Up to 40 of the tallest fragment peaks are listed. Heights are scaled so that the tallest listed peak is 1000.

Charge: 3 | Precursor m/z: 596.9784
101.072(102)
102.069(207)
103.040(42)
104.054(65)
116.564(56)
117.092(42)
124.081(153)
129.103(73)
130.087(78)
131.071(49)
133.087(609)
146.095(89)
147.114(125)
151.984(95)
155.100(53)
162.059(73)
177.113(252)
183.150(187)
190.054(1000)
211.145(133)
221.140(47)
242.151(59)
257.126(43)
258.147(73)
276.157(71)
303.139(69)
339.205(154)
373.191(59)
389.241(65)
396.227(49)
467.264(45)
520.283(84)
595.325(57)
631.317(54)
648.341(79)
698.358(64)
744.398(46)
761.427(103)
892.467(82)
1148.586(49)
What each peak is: 147.11 y(1) +K, 276.16 y(2) +E, 389.24 y(3) +L, 520.28 y(4) +M, 648.34 y(5) +Q, 761.43 y(6) +L, 892.47 y(7) +M, 1148.59 y(10) +GAQ, 190.05 b(1) +(ac)-M(ox), 303.14 b(2) +L, 698.36 b(6), 129.10 y(1)-H2O, 130.09 y(1)-NH3, 258.15 y(2)-H2O, 631.32 y(5)-NH3, 744.40 y(6)-NH3, 162.06 a(1), 183.15 int. LP-CO, 211.15 int. LP, 242.15 int. LQ, 257.13 int. QGA, 339.21 int. PLQ, 373.19 int. QML, 396.23 int. PLQG, 467.26 int. PLQGA, 595.33 int. PLQGAQ, 101.07 Q immonium, 104.05 M immonium
Top candidate: (ac)-M(ox)LPLQGAQMLQMLEK, probability 99%
Modified residues: acetylation on the N-terminus and oxidation on M1; Species: Homo sapiens

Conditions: The sample analysed here came from Homo sapiens. Conditions of this sample: method: Q Exactive, LC-MS/MS. Protease for the digest: trypsin. The data were collected using HCD fragmentation.